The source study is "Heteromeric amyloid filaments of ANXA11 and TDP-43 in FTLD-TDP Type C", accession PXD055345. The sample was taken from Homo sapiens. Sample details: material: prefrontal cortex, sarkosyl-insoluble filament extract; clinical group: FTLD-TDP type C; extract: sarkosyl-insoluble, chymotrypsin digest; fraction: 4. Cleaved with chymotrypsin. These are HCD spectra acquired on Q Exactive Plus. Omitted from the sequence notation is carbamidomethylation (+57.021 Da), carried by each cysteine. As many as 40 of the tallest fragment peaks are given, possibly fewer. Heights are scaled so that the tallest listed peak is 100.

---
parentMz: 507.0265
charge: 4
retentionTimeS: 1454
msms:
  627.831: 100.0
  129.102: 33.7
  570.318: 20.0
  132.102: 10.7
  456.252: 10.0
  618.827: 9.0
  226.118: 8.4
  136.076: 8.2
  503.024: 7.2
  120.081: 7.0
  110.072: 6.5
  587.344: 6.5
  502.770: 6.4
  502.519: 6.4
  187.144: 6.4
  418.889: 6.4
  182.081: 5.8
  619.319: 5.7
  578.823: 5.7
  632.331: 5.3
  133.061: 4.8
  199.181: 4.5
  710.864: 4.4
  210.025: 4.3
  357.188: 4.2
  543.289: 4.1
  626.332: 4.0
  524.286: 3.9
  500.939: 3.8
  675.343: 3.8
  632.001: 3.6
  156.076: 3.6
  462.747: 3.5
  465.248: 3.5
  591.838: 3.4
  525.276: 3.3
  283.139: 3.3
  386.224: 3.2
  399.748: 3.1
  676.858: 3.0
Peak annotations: 627.83 is b(11) 2+; 570.32 is b(10) 2+; 132.10 is y(1); 618.83 is b(11)-H2O 2+; 503.02 is prec-NH3 4+ iso1; 502.77 is prec-NH3 4+; 502.52 is prec-H2O 4+; 418.89 is b(11) 3+; 619.32 is b(11)-NH3 2+; 632.33 is b(18) 3+ iso1; 710.86 is b(13)-H2O 2+; 357.19 is internal GGNK; 632.00 is b(18) 3+; 386.22 is y(8) 2+
Likeliest peptide: KRITRPGNTDDPSGGNKVL
Confidence: 60%
Also possible: none close
Observed mass: 2024.077 Da